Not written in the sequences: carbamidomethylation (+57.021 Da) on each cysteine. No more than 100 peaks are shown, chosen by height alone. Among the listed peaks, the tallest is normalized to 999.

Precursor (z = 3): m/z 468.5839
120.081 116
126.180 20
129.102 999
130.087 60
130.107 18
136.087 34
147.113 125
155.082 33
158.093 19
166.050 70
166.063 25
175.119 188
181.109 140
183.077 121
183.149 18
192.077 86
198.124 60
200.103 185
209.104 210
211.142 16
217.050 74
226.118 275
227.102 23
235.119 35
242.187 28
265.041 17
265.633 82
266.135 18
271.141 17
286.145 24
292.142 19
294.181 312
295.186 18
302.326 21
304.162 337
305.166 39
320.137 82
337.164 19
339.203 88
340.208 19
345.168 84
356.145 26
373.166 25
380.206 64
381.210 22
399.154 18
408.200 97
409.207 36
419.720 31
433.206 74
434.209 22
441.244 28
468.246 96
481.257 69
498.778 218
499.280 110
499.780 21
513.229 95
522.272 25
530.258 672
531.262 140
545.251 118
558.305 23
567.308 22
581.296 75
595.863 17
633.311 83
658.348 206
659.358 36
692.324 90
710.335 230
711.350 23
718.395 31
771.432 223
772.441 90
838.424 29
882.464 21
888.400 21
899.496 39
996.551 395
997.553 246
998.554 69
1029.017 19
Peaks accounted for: 530.26 y4, 996.55 y8, 304.16 y2, 226.12 int. PQ, 997.55 y8 isotope, 771.43 y6, 498.78 y8++, 209.10 int. AH, 658.35 y5, 175.12 y1, 200.10 b2, 181.11 int. AH-CO, 531.26 y4 isotope, 183.08 b2-NH3, 499.28 y8++ isotope, 408.20 b4, 513.23 y4-NH3, 772.44 y6 isotope, 339.20 int. PQL, 633.31 b6, 265.63 y4++, 433.21 y3, 998.55 y8 2nd isotope, 380.21 a4, 198.12 int. PQ-CO, 305.17 y2 isotope, 899.50 y7, 409.21 b4 isotope, 659.36 y5 isotope, 235.12 int. HP, 441.24 y7-H2O++, 242.19 int. LK, 356.15 int. PEE, 227.10 int. PE, 558.31 y9-H2O++, 434.21 y3 isotope, 567.31 y9++, 381.21 a4 isotope, 882.46 y7-NH3, 499.78 y8++ 2nd isotope, 158.09 y1-NH3, 337.16 int. QAH, 340.21 int. PQL isotope, 266.14 y4++ isotope, 271.14 b3
Candidate: AQAHPQLKPEER (confidence 0.99)
Molecular formula: C60H98N20O19
Calculated monoisotopic mass: 1402.7317 Da
Precursor mass error: -1.3 ppm
Neutral mass: 1402.730 Da
Order not fixed by the main ion series: A1-Q2

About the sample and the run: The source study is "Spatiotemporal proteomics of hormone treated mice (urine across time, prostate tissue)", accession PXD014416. organism=Mus musculus. Sample details: material: prostate; treatment: untreated; time: 8 weeks. Digested with trypsin. For these measurements the instrument was Q Exactive and fragmentation was done by HCD.